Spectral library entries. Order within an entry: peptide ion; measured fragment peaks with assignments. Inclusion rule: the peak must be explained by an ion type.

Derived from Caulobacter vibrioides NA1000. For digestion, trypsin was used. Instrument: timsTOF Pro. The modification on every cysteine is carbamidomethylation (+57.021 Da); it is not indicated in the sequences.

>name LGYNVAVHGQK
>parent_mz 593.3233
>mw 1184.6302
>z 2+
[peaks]
258.142 3 "y2-NH3"
278.114 13 "YN internal"
332.193 12 "y3"
334.174 10 "b3"
365.192 8 "AVHG internal"
377.184 7 "YNV internal"
420.226 4 "a4"
426.738 3 "y8++"
431.194 7 "b4-NH3"
434.204 9 "GYNV internal"
448.218 14 "b4"
451.241 6 "y4-H2O"
469.253 57 "y4"
508.269 15 "y9++"
511.258 4 "b10-H2O++"
519.295 9 "a5"
530.256 8 "b5-NH3"
547.283 8 "b5"
551.295 4 "y5-NH3"
568.320 31 "y5"
618.327 6 "b6"
622.333 4 "y6-NH3"
639.357 100 "y6"
738.425 40 "y7"
852.471 33 "y8"
854.445 6 "b8"
998.496 5 "y9-NH3"
1015.529 11 "y9"
1055.529 4 "y10-NH3"
1072.555 45 "y10"
1185.643 50 "parent"
Estimated probability: 0.99

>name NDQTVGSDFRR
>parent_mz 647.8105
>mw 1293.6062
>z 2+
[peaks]
358.137 1 "b3"
441.173 2 "b4-H2O"
459.181 1 "b4"
478.287 3 "y3"
524.770 1 "y9-NH3++"
540.241 1 "b5-H2O"
638.799 3 "parent-H2O++"
680.334 1 "y5"
720.345 5 "y6-NH3"
737.369 2 "y6"
819.413 1 "y7-NH3"
920.468 2 "y8-NH3"
1065.544 12 "y9"
1120.498 1 "b10"
1294.615 100 "parent"
Estimated probability: 0.99